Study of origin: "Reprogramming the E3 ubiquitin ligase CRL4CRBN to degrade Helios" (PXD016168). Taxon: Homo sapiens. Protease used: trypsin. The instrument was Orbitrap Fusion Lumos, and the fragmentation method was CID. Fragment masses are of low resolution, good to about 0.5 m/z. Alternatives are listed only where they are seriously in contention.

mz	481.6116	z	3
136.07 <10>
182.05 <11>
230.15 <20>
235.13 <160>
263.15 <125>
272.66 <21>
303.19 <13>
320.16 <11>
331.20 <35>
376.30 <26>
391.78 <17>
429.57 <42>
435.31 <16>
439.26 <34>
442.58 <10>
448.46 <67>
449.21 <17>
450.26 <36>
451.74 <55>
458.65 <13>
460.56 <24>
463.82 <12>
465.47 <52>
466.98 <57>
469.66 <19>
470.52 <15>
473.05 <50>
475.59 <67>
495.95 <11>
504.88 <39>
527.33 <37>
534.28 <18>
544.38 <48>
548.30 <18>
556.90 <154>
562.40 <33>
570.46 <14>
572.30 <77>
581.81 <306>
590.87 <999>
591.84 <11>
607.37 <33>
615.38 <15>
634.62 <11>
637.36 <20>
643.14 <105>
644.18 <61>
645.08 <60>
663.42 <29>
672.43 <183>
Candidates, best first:
#1 VYGDIIHTPAK(tmt) | firm, 99%
Modified residues: a TMT 6/10/11-plex tag on K11; Calculated mass: 1441.8132 Da; Precursor error: -0.2 ppm; Matched intensity: 62%; Taxon: Homo sapiens; Precursor neutral mass: 1441.813 Da; Residues the ladder does not order: I6-T8, P9-A10
Annotated peaks:
136.07 <10> <?>
182.05 <11> <?>
230.15 <20> <?>
235.13 <160> <a2>
263.15 <125> <b2>
272.66 <21> <?>
303.19 <13> <?>
320.16 <11> <?>
331.20 <35> <?>
376.30 <26> <y1>
391.78 <17> <?>
429.57 <42> <?>
435.31 <16> <?>
439.26 <34> <?>
442.58 <10> <?>
448.46 <67> <y6++>
449.21 <17> <?>
450.26 <36> <b8++>
451.74 <55> <?>
458.65 <13> <?>
460.56 <24> <?>
463.82 <12> <?>
465.47 <52> <?>
466.98 <57> <?>
469.66 <19> <?>
470.52 <15> <?>
473.05 <50> <?>
475.59 <67> <?>
495.95 <11> <?>
504.88 <39> <y7++>
527.33 <37> <y3-NH3>
534.28 <18> <?>
544.38 <48> <y3>
548.30 <18> <?>
556.90 <154> <?>
562.40 <33> <y8++>
570.46 <14> <?>
572.30 <77> <?>
581.81 <306> <y9-H2O++>
590.87 <999> <y9++>
591.84 <11> <?>
607.37 <33> <?>
615.38 <15> <?>
634.62 <11> <?>
637.36 <20> <?>
643.14 <105> <?>
644.18 <61> <?>
645.08 <60> <?>
663.42 <29> <?>
672.43 <183> <y10++>